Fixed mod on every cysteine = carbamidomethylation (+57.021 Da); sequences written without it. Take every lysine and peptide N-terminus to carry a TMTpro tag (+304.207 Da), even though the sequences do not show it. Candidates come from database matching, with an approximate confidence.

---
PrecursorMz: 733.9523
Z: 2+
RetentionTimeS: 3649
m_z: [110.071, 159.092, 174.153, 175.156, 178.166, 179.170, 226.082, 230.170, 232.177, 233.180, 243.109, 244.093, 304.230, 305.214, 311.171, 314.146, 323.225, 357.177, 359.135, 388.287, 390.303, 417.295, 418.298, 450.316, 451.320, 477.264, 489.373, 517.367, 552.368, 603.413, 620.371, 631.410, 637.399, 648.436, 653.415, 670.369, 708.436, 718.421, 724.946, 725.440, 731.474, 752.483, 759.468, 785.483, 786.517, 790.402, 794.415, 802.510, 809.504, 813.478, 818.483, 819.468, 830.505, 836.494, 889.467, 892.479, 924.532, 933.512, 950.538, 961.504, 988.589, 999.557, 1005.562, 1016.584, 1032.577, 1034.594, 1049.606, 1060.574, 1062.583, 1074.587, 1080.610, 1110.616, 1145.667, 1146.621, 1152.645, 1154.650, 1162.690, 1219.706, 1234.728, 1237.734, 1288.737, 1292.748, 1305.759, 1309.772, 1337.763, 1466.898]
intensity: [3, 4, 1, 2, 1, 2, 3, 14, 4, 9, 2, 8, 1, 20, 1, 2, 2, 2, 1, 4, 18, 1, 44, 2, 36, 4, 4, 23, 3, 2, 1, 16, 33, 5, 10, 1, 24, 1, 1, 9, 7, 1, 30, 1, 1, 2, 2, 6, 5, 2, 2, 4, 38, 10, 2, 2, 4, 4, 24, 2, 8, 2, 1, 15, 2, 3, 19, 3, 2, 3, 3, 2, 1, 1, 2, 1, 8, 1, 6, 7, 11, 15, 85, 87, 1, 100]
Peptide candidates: {"LVNQAWK": 0.99}
PTMs: only the fixed ones | Share of listed intensity explained: 59% | Cleavages seen: 6 of 6 | Source protein: Transcription factor A, mitochondrial (Tfam, Q91ZW1) | Protein's organism: Rattus norvegicus | Measured neutral mass: 1465.890 Da
Explained peaks: 159.092 [imm W]; 243.109 [int NQ]; 305.214 [tag ion]; 314.146 [int NQA]; 390.303 [a1]; 418.298 [b1]; 451.320 [y1]; 489.373 [a2]; 517.367 [b2]; 603.413 [a3]; 620.371 [y2-NH3]; 631.410 [b3]; 637.399 [y2]; 708.436 [y3]; 724.946 [prec-H2O^2]; 725.440 [prec-NH3^2]; 731.474 [a4]; 759.468 [b4]; 802.510 [a5]; 813.478 [b5-NH3]; 818.483 [y4-H2O]; 819.468 [y4-NH3]; 830.505 [b5]; 836.494 [y4]; 933.512 [y5-NH3]; 950.538 [y5]; 988.589 [a6]; 999.557 [b6-NH3]; 1016.584 [b6]; 1032.577 [y6-NH3]; 1049.606 [y6]; 1466.898 [prec]

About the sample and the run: Species sampled: Rattus norvegicus. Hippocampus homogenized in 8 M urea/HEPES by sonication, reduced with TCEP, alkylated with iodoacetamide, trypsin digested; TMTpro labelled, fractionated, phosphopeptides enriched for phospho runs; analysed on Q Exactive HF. The sample: material: hippocampus; time: aged (70 weeks old at start); tmt mix: ethanol gavage and water gavage rats; fraction: 18. Digestion protease: trypsin. MS used: Q Exactive HF.